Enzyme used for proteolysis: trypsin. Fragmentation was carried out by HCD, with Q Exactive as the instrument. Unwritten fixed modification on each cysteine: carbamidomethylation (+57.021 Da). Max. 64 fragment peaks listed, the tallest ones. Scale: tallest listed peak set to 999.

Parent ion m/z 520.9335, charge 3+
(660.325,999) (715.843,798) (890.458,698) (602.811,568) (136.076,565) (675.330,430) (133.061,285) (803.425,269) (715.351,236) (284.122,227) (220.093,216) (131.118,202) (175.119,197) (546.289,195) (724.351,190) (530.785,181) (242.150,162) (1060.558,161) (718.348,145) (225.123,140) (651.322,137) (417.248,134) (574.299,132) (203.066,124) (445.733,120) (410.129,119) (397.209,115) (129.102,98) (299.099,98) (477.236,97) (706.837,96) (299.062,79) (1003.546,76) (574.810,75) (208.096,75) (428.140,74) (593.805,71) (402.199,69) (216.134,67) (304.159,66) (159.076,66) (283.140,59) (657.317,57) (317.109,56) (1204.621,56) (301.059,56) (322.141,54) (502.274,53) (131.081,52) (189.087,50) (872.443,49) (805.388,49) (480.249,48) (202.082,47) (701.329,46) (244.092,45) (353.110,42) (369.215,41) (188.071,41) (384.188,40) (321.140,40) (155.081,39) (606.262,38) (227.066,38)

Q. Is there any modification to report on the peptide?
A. No, there is none to report.

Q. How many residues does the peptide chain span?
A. Residues: 14.

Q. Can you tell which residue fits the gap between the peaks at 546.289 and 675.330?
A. The gap is 129.041, which matches glutamate (E), residue mass 129.043.

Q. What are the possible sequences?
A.
1) IQDGSGLSKEEIER | 99%

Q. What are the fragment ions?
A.
175.119,y(1)
202.082,internal-GSG
216.134,internal-SK
225.123,b(2)-NH3
242.150,b(2)
244.092,internal-QD
304.159,y(2)
317.109,internal-DGSG
417.248,y(3)
445.733,y(7) 2+
502.274,y(8) 2+
530.785,y(9) 2+
546.289,y(4)
574.299,y(10) 2+
593.805,y(11)-H2O 2+
602.811,y(11) 2+
651.322,y(12)-H2O 2+
657.317,y(5)-H2O
660.325,y(12) 2+
675.330,y(5)
715.351,y(13)-H2O 2+
715.843,y(13)-NH3 2+
724.351,y(13) 2+
803.425,y(6)
872.443,y(7)-H2O
890.458,y(7)
1003.546,y(8)
1060.558,y(9)
1204.621,y(11)

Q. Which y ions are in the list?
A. y1, y2, y3, y4, y5, y6, y7, y8, y9, y10, y11, y12 and y13.